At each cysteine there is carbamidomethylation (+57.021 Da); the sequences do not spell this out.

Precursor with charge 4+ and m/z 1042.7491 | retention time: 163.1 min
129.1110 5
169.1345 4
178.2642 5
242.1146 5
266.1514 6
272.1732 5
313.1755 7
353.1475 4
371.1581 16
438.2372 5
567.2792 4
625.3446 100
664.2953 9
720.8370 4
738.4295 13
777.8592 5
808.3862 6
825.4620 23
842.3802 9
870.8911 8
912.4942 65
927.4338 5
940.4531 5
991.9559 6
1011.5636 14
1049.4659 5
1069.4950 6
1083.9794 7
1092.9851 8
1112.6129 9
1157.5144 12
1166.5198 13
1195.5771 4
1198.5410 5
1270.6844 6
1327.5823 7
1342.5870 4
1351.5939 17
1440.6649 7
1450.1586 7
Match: STHDRETLEEELNEGLEDSFPASDPVSATVSSIPANAPR
Confidence in the match: near certain
Chemical formula: C175H275N49O69; Calculated mass: 4166.9516 Da; Cleavages seen: 22 of 38; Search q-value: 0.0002; From protein: Hypothetical conserved protein (RHE_CH02132, Q2K8C0); Protein positions: 92-130; Organism: Rhizobium etli; Observed mass: 4166.967 Da
Matched peaks: 272.1732 [y2], 313.1755 [y6 2+], 371.1581 [int PASD], 567.2792 [int PASDPV], 625.3446 [y6], 664.2953 [b11 2+], 720.8370 [b12 2+], 738.4295 [y7], 777.8592 [b13 2+], 825.4620 [y8], 842.3802 [b14 2+], 870.8911 [b15 2+], 912.4942 [y9], 927.4338 [b16 2+], 940.4531 [b8], 991.9559 [b17 2+], 1011.5636 [y10], 1049.4659 [b18 2+], 1069.4950 [b9], 1083.9794 [b19-H2O 2+], 1092.9851 [b19 2+], 1112.6129 [y11], 1157.5144 [b20-H2O 2+], 1166.5198 [b20 2+], 1198.5410 [b10], 1270.6844 [y13], 1327.5823 [b11], 1342.5870 [b24-H2O 2+], 1351.5939 [b24 2+], 1440.6649 [b12]

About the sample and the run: Species: Rhizobium etli CFN 42. Recorded for this sample: strain: CFN42; material: bacteroids from root nodules; setting: symbiosis with Phaseolus vulgaris; time: 18 days post-inoculation. Cleavage enzyme: trypsin. Instrument: LTQ; fragmentation: HCD.